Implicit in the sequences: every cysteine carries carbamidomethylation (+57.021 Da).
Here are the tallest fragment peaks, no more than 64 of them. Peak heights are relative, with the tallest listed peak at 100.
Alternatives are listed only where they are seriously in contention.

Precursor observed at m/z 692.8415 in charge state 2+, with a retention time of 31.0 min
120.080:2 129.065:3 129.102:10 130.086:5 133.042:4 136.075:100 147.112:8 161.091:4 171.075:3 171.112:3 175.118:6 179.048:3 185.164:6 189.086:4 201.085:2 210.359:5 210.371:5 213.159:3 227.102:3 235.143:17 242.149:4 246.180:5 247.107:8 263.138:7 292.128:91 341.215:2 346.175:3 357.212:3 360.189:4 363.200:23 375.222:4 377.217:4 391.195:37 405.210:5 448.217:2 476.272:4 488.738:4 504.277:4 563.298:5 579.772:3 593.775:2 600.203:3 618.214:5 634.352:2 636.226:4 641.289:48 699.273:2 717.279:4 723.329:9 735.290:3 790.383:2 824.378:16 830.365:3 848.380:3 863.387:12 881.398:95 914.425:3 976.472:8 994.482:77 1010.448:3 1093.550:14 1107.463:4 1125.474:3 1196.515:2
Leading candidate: GAYVIGTCSTEVK
Reliability: 0.99
Modifications: only the fixed ones | Chemical formula: C59H97N15O21S | Monoisotopic mass: 1383.6704 Da | Mass error: -1.4 ppm | Precursor neutral mass: 1383.668 Da | Residues the ladder does not order: G1-A2
Fragment matches:
120.080 2 ?
129.065 3 b2
129.102 10 y1-H2O
130.086 5 y1-NH3
133.042 4 imm. C(cam)
136.075 100 imm. Y
147.112 8 y1
161.091 4 internal-ST-CO
171.075 3 internal-ST-H2O
171.112 3 internal-IG
175.118 6 ?
179.048 3 ?
185.164 6 internal-VI-CO
189.086 4 internal-ST
201.085 2 ?
210.359 5 ?
210.371 5 ?
213.159 3 internal-VI
227.102 3 ?
235.143 17 internal-YV-CO
242.149 4 ?
246.180 5 y2
247.107 8 ?
263.138 7 internal-YV
292.128 91 b3
341.215 2 ?
346.175 3 ?
357.212 3 y3-H2O
360.189 4 ?
363.200 23 a4
375.222 4 y3
377.217 4 ?
391.195 37 b4
405.210 5 ?
448.217 2 ?
476.272 4 y4
488.738 4 y9-H2O²⁺
504.277 4 b5
563.298 5 y5
579.772 3 ?
593.775 2 ?
600.203 3 ?
618.214 5 ?
634.352 2 ?
636.226 4 ?
641.289 48 ?
699.273 2 ?
717.279 4 ?
723.329 9 y6
735.290 3 ?
790.383 2 ?
824.378 16 y7
830.365 3 ?
848.380 3 ?
863.387 12 y8-H2O
881.398 95 y8
914.425 3 ?
976.472 8 y9-H2O
994.482 77 y9
1010.448 3 b10
1093.550 14 y10
1107.463 4 ?
1125.474 3 ?
1196.515 2 ?

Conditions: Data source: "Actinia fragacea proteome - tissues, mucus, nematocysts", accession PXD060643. Taxonomy: Actinia fragacea. Conditions of this sample: extract: SDT buffer protein extract, trypsin digest. Proteins were digested with trypsin. Instrument = Q Exactive HF.